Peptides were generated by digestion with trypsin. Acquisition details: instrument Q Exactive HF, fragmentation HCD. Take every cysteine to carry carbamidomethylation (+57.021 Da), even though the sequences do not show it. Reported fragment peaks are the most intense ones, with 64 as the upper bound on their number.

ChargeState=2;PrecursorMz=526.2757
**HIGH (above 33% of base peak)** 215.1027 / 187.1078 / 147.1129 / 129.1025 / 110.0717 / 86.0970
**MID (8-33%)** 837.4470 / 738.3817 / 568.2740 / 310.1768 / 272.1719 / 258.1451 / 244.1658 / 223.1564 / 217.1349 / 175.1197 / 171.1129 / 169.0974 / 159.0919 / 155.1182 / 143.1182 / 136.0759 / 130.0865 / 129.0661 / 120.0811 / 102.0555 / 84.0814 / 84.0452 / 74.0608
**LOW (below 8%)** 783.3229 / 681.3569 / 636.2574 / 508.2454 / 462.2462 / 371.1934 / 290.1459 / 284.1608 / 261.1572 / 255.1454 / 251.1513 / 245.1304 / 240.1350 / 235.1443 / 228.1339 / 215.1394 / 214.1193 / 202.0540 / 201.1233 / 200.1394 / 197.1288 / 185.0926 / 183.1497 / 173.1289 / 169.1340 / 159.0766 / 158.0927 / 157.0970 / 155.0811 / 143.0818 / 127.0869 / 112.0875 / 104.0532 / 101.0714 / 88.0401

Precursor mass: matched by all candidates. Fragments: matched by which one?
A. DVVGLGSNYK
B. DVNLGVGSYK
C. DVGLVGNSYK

Pick A, DVVGLGSNYK. b and y ion matches: 8 for A, 4 for B and 5 for C.

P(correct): 0.99
Peak annotations: imm(K-17) 84.0814 | imm(L/I) 86.0970 | a1 88.0401 | y1-18 129.1025 | y1-17 130.0865 | imm(Y) 136.0759 | int(GL-28) 143.1182 | y1 147.1129 | int(VG) 157.0970 | int(GL) 171.1129 | a2 187.1078 | b2 215.1027 | int(GLG) 228.1339 | int(LGS-18) 240.1350 | int(LGS) 258.1451 | y2 310.1768 | b4 371.1934 | y5 568.2740 | y6 681.3569 | y7 738.3817 | y8 837.4470